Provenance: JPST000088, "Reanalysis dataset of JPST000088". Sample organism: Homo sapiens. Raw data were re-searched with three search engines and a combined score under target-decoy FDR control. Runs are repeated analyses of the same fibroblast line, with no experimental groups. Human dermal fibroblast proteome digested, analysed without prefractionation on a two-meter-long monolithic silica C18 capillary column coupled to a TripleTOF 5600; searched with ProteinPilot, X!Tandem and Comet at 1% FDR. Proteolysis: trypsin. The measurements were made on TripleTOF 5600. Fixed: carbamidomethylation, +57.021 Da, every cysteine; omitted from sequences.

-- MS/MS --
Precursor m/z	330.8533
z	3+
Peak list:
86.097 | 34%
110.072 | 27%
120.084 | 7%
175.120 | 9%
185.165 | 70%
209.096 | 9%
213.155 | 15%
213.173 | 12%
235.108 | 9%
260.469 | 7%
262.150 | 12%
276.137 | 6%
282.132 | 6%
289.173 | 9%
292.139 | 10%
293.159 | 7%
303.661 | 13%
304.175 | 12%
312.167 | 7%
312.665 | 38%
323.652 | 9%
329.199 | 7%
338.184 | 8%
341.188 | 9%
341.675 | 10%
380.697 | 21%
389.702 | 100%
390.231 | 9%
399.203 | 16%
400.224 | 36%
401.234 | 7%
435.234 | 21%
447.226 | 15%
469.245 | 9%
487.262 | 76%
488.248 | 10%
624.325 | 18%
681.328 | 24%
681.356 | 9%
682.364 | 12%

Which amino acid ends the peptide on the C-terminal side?
Arginine, R.

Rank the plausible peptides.
VLPGHSAGPR
Conf.: very high

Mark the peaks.
175.120 = y1, 329.199 = y3, 400.224 = y4, 487.262 = y5, 624.325 = y6, 312.665 = y6++, 681.356 = y7, 389.702 = y8++, 312.167 = y3-NH3, 469.245 = y5-H2O, 303.661 = y6-H2O++, 380.697 = y8-H2O++, 185.165 = a2, 292.139 = int. PGH, 86.097 = immonium L/I, 110.072 = immonium H

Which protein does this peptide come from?
Endoglin (ENG, P17813), residues 223 to 232.

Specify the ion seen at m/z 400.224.
What appears at m/z 400.224 is y4, namely the last 4 residues (AGPR), charge 1+.

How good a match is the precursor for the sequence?
Referenced to the computed m/z of 330.8542, the error is -2.6 ppm.